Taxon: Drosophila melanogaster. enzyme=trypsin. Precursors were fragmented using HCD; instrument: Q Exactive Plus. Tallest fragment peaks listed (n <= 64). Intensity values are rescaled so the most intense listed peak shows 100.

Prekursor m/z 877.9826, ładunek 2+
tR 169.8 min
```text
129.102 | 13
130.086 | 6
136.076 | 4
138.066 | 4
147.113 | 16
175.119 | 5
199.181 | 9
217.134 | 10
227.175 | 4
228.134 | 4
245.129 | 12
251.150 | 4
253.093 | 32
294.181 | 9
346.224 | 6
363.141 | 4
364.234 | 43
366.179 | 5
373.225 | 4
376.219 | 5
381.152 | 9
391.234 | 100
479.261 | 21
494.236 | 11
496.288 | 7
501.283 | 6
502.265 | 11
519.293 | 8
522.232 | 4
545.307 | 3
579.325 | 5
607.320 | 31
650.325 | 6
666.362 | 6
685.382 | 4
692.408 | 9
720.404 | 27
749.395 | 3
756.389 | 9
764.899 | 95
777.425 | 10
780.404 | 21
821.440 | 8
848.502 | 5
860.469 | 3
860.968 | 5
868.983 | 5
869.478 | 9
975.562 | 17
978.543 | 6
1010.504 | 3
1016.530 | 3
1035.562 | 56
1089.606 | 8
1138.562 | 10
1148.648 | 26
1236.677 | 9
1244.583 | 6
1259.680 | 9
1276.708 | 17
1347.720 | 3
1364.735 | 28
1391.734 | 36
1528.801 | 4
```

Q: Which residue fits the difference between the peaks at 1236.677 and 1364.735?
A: The spacing of 128.058 matches glutamine (Q), whose residue mass is 128.059.

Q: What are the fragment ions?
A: [(147.11, "y1 +K"), (294.18, "y2 +F"), (391.23, "y3 +P"), (519.29, "y4 +Q"), (666.36, "y5 +F"), (780.40, "y6 +N"), (978.54, "y8 +VV"), (1035.56, "y9 +G"), (1148.65, "y10 +L"), (1276.71, "y11 +Q"), (1391.73, "y12 +D"), (1528.80, "y13 +H"), (764.90, "y13++"), (821.44, "y14++ +L"), (227.18, "b2 +LL"), (364.23, "b3 +H"), (479.26, "b4 +D"), (607.32, "b5 +Q"), (720.40, "b6 +L"), (777.43, "b7 +G"), (975.56, "b9 +VV"), (1089.61, "b10 +N"), (545.31, "b10++"), (1236.68, "b11 +F"), (1364.74, "b12 +Q"), (129.10, "y1-H2O"), (130.09, "y1-NH3"), (373.23, "y3-H2O"), (501.28, "y4-H2O"), (502.27, "y4-NH3"), (1259.68, "y11-NH3"), (756.39, "y13-NH3++"), (346.22, "b3-H2O"), (199.18, "a2"), (579.33, "a5"), (692.41, "a6"), (868.98, "precursor-H2O++"), (869.48, "precursor-NH3++"), (217.13, "PF-CO internal"), (245.13, "PF internal"), (251.15, "LH internal"), (253.09, "HD internal"), (366.18, "LHD internal"), (381.15, "HDQ internal"), (494.24, "LHDQ internal")]

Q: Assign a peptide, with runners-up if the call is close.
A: LLHDQLGVVNFQPFK, 0.99